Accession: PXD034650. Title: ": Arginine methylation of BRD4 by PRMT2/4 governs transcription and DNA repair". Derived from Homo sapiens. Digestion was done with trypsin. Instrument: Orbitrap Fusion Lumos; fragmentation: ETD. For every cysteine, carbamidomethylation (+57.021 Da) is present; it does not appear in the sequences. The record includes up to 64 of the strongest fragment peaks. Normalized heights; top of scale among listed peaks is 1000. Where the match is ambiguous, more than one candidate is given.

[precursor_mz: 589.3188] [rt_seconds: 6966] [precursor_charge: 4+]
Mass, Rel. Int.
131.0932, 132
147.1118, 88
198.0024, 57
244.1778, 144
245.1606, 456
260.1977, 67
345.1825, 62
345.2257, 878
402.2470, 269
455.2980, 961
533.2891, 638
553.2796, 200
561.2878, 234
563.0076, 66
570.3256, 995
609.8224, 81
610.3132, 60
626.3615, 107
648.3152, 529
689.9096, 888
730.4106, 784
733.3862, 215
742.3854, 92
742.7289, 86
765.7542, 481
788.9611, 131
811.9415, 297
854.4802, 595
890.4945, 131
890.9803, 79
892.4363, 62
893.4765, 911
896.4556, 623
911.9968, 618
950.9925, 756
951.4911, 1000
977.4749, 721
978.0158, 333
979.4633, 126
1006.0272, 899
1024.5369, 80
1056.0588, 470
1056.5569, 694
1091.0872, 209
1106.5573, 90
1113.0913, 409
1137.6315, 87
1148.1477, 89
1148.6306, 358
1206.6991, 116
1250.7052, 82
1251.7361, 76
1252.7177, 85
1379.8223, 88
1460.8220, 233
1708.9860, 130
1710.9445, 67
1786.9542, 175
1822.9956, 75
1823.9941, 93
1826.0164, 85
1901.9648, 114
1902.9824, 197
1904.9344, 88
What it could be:
1. LNLPDYYKIIKTPMDMGTIK 0.99
Mods: none
Calculated monoisotopic mass: 2353.2426 Da
Intensity explained: 79%
Cleavages seen: 16 of 19
Source protein: Bromodomain-containing protein 4 (BRD4, O60885)
Residues whose order the peaks leave open: L1-N2, L3-P4, T12-P13
Peak annotations:
131.0932,z1
147.1118,y1
244.1778,z2
245.1606,c2
260.1977,y2
345.2257,z3
402.2470,z4
455.2980,c4
533.2891,z5
553.2796,z10^2+
570.3256,c5
609.8224,z11^2+
648.3152,z6
689.9096,c11^2+
730.4106,z13^2+
733.3862,c6
742.3854,c19^3+
788.9611,c13^2+
811.9415,z14^2+
854.4802,c14^2+
893.4765,z15^2+
896.4556,c7
911.9968,c15^2+
950.9925,z16^2+
951.4911,z16^2+ isotope
1006.0272,c17^2+
1024.5369,c8
1056.0588,z18^2+
1056.5569,c18^2+
1106.5573,z10+H
1113.0913,c19^2+
1137.6315,c9
1250.7052,c10
1460.8220,z13+H
1786.9542,z15+H
1822.9956,c15
1823.9941,c15 isotope